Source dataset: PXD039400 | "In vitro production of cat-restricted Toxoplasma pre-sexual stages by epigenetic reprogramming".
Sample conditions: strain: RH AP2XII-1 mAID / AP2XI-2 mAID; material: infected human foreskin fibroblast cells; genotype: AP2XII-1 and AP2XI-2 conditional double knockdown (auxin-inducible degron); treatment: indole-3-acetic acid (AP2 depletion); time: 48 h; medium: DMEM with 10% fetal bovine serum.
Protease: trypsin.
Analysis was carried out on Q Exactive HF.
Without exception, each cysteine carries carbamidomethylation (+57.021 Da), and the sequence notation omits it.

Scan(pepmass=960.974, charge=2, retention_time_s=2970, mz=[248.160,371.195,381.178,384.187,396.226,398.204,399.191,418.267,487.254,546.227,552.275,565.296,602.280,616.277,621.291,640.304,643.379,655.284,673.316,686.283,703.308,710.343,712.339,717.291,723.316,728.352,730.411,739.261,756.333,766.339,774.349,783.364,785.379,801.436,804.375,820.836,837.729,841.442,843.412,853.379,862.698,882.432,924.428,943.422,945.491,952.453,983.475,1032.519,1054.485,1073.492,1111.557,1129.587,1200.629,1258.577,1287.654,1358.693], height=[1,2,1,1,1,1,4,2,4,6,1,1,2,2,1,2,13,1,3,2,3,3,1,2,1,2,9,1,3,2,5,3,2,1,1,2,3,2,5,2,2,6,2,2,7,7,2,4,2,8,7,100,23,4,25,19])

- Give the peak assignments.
  248.16 is y2, 418.27 is y4, 643.38 is y6, 730.41 is y7, 1129.59 is y11, 565.30 is y11++, 1200.63 is y12, 1287.65 is y13, 1358.69 is y14, 841.44 is y8-NH3, 398.20 is b4-H2O, 399.19 is b4-NH3, 546.23 is b5-NH3, 616.28 is b6-H2O, 703.31 is b7-H2O, 774.35 is b8-H2O, 952.45 is precursor-NH3++, 384.19 is SPQA internal, 396.23 is PQAV internal

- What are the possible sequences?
  QSSLM[Oxidation]ASAPSSQSPQAVTK 99%

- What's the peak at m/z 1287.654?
  At m/z 1287.654 the ion is y13, which denotes the last 13 residues (SAPSSQSPQAVTK), charge 1+.

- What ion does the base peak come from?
  m/z 1129.587, ion y11, the last 11 residues (PSSQSPQAVTK), charge 1+.

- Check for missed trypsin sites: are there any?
  None present.